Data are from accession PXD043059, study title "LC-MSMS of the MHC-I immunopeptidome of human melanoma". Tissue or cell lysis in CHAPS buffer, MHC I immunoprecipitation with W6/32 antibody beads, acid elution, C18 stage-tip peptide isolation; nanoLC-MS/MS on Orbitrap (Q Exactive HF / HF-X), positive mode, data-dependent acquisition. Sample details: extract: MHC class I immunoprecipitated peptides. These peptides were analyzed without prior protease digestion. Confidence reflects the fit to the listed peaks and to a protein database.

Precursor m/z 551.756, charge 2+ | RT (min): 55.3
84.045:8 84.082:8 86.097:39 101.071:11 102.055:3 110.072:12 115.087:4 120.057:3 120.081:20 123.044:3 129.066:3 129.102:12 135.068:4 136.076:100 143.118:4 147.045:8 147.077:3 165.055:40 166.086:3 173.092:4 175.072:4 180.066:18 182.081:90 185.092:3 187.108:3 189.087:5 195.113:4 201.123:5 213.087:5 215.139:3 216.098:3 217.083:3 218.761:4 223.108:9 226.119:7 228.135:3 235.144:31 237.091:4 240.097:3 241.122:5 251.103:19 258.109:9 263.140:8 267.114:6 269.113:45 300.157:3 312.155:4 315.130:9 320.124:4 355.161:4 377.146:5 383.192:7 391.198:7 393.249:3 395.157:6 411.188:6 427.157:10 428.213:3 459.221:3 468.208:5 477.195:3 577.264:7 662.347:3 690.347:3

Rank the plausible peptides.
YVQEGIGSSY
Est. probability: 99%
Close rivals: n/a

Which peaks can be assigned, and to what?
immonium Y (136.076), y1 (182.081), y2 (269.113), immonium L/I (86.097), a2 (235.144), y2-H2O (251.103), immonium Q (101.071), int(QEG) (315.130), int(QE) (258.109), immonium E-H2O (84.045), b2 (263.140), b5 (577.264), b3 (391.198), y4-H2O (395.157), int(SS) (175.072), int(QEGI) (428.213), immonium E (102.055), int(VQ) (228.135), int(EGI) (300.157), a6 (662.347), b6 (690.347), int(SS-CO) (147.077), int(QE-H2O) (240.097)